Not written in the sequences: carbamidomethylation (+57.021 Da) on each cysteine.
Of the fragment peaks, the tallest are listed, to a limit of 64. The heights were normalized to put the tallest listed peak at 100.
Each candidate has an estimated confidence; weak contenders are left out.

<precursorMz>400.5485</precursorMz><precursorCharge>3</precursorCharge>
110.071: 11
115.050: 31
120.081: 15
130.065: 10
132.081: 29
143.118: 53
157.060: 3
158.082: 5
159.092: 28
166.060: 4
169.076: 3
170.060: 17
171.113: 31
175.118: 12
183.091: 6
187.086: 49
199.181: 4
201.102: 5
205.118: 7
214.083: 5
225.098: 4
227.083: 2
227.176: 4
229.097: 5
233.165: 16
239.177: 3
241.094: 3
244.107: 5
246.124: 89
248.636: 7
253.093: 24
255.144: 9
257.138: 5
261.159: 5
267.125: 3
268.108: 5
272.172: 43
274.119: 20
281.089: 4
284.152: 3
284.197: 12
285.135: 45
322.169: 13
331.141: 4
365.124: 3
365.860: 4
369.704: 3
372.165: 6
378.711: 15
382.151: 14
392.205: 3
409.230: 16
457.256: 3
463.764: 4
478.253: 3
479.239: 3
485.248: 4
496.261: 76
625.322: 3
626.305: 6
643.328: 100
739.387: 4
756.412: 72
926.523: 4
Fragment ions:
y1 175.118
y5++ 257.138
y7 756.412
y7++ 378.711
b2 171.113
b3 331.141
y5-NH3 496.261
y7-NH3 739.387
y7-H2O++ 369.704
a2 143.118
Top candidate: AVCLRSPGPSR (85%); alternatively AVCLRSPGSPR (5%)
Two adjacent residues could be the other way round.
Calculated monoisotopic mass: 1198.6241 Da
Precursor error: -0.3 ppm
Cleavages seen: 5 of 10
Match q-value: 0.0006
Protein match: REC114 meiotic recombination protein (REC114, A0A3Q1MSD3)
Location: 15-25
Taxon: Bos taurus

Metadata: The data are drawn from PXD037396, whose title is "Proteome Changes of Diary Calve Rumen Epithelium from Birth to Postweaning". The material is from Bos taurus. Recorded for this sample: strain: Holstein; material: rumen epithelium. Protease: trypsin. Instrument: Q Exactive HF, HCD.